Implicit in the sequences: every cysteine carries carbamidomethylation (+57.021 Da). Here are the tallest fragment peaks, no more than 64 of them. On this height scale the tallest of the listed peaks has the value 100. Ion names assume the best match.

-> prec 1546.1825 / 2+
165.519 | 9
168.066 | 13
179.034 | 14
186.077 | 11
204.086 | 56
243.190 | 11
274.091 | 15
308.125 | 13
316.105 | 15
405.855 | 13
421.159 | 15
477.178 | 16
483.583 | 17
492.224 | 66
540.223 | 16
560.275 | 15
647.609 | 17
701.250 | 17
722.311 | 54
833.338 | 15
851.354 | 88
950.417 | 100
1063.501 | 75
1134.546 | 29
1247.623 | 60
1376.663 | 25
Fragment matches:
308.125 → int. SGY
421.159 → int. MMTG
492.224 → y_4
722.311 → y_6
833.338 → y_7-H2O
851.354 → y_7
950.417 → y_8
1063.501 → y_9
1134.546 → y_10
1247.623 → y_11
1376.663 → y_12
Plausible peptides:
- ITSGYMMMTGMYYNAELAIVETECNAK [90%]
Error: -0.4 ppm; Bonds covered: 8 of 26; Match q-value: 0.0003; Source protein: Alpha-2-HS-glycoprotein 1 (ahsg1, A0A1S3KKE9); Position in protein: 192-218; Organism: Salmo salar; Order not shown by the fragments: I1-A15, T22-E23, C24-K27

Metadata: The biological material was derived from Salmo salar. The sample: material: blood plasma. The digestion used trypsin. Instrument for these spectra: Q Exactive.